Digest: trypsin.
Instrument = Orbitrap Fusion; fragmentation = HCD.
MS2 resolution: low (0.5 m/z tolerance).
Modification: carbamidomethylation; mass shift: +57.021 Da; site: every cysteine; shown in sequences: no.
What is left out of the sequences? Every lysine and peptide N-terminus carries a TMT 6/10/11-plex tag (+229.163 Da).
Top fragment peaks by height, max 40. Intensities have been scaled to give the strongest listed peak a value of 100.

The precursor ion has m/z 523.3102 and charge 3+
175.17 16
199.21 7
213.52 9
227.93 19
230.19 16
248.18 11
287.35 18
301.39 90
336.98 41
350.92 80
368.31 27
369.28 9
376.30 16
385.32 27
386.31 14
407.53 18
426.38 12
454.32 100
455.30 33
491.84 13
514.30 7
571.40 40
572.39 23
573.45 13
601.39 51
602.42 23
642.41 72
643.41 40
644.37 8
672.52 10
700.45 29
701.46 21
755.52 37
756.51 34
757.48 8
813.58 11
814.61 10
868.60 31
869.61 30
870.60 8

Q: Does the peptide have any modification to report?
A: Negative.

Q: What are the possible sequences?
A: SHFVLIAGEPLR
P(correct): 99%
Close rivals: -

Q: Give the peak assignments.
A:
175.17 → y1
385.32 → y3
514.30 → y4
571.40 → y5
642.41 → y6
755.52 → y7
868.60 → y8
454.32 → b2
227.93 → b2^2
601.39 → b3
301.39 → b3^2
700.45 → b4
350.92 → b4^2
813.58 → b5
407.53 → b5^2
368.31 → y3-NH3
369.28 → y3-NH3 iso1
455.30 → b2 iso1
602.42 → b3 iso1

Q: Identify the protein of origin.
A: Pirin (PIR, O00625), residues 236 to 247.

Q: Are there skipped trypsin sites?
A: Missed sites: 0.